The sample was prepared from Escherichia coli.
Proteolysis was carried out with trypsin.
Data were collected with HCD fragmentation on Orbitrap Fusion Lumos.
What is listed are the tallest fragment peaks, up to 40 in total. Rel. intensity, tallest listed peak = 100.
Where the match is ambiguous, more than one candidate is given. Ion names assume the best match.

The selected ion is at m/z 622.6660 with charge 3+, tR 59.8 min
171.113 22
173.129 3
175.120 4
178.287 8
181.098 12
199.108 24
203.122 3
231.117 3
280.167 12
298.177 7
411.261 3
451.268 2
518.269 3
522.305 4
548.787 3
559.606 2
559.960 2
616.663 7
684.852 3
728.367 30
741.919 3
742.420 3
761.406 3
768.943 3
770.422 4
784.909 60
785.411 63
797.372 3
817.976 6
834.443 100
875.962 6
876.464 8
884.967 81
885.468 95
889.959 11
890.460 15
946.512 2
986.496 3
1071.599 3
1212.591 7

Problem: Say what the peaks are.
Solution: 834.443 = y14²⁺ | 885.468 = y15²⁺ isotope | 884.967 = y15²⁺ | 785.411 = y13²⁺ isotope | 784.909 = y13²⁺ | 728.367 = y12²⁺ | 199.108 = b2 | 171.113 = a2 | 181.098 = b2-H2O | 280.167 = b3-H2O | 876.464 = y15-H2O²⁺ isotope | 616.663 = precursor-H2O³⁺ | 298.177 = b3 | 1212.591 = y10 | 875.962 = y15-H2O²⁺ | 522.305 = y4 | 770.422 = y6 | 175.120 = y1 | 548.787 = b10²⁺ | 684.852 = y11²⁺ | 411.261 = b4 | 986.496 = y8 | 451.268 = y3

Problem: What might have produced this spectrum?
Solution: {"PTVISRPESEFTAIYR": "very strong"}

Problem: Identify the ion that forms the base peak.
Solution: The ion y14²⁺ accounts for m/z 834.443: the last 14 residues (VISRPESEFTAIYR), charge 2+.

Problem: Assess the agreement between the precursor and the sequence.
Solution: The calculated m/z comes out at 622.6634, for an error of +4.2 ppm.